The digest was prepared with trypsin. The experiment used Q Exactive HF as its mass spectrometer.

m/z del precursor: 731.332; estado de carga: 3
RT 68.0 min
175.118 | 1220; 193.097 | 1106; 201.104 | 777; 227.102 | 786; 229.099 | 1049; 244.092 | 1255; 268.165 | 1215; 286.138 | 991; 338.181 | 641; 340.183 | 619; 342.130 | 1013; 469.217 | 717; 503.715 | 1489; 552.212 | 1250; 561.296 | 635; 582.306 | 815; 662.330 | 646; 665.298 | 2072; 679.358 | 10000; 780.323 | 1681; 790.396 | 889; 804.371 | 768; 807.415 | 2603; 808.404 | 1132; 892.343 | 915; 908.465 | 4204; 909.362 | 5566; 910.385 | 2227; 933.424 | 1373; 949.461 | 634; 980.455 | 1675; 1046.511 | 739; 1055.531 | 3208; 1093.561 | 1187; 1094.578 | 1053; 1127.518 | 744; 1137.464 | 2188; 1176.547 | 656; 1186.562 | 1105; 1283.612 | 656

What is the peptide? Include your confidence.
NGHNEIDEPMFTQPLMYR, 0.99

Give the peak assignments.
175.118 (y1), 338.181 (y2), 469.217 (y3), 582.306 (y4), 679.358 (y5), 340.183 (y5^2+), 807.415 (y6), 908.465 (y7), 1055.531 (y8), 1186.562 (y9), 1283.612 (y10), 552.212 (b5), 665.298 (b6), 780.323 (b7), 909.362 (b8), 503.715 (b9^2+), 1137.464 (b10), 662.330 (y5-NH3), 790.396 (y6-NH3), 933.424 (y15-H2O^2+), 892.343 (b8-NH3), 201.104 (int(PM-CO)), 227.102 (int(EP)), 229.099 (int(PM)), 244.092 (int(NE)), 342.130 (int(DEP))

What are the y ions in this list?
y1, y2, y3, y4, y5, y6, y7, y8, y9 and y10.